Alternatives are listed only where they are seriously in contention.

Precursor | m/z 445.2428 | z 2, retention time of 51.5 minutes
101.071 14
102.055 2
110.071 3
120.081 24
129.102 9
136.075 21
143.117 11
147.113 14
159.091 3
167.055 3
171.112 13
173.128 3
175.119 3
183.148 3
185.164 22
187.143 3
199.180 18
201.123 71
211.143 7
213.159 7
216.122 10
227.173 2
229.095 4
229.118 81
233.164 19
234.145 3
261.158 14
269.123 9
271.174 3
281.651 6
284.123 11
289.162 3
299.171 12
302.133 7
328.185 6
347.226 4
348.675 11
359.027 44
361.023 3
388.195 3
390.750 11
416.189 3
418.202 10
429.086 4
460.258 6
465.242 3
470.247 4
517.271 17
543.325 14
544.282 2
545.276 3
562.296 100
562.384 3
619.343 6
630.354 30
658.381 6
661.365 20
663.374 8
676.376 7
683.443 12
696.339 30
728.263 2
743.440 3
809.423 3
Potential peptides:
1. DLVPGNFK 95%
Mods: none; Formula: C41H64N10O12; Precursor mass error: +0.6 ppm; Bonds covered: 4 of 7; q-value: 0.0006; Taxon: Homo sapiens; Measured neutral mass: 888.471 Da; Order not shown by the fragments: D1-L2, G5-F7
Fragment assignments: [(147.113, "y1 +K"), (465.242, "y4 +GNF"), (562.296, "y5 +P"), (281.651, "y5++"), (661.365, "y6 +V"), (229.118, "b2 +DL"), (328.185, "b3 +V"), (129.102, "y1-H2O"), (201.123, "a2"), (185.164, "internal LV-CO"), (213.159, "internal LV"), (269.123, "internal PGN"), (416.189, "internal PGNF"), (120.081, "imm F")]

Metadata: The sample was prepared from Homo sapiens. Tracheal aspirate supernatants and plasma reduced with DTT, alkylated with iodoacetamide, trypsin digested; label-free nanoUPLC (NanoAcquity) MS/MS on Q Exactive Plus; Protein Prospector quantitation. Sample details: material: tracheal aspirate; clinical group: intubated premature infant with lung injury. Proteins were digested with trypsin. Fragmentation was carried out by HCD.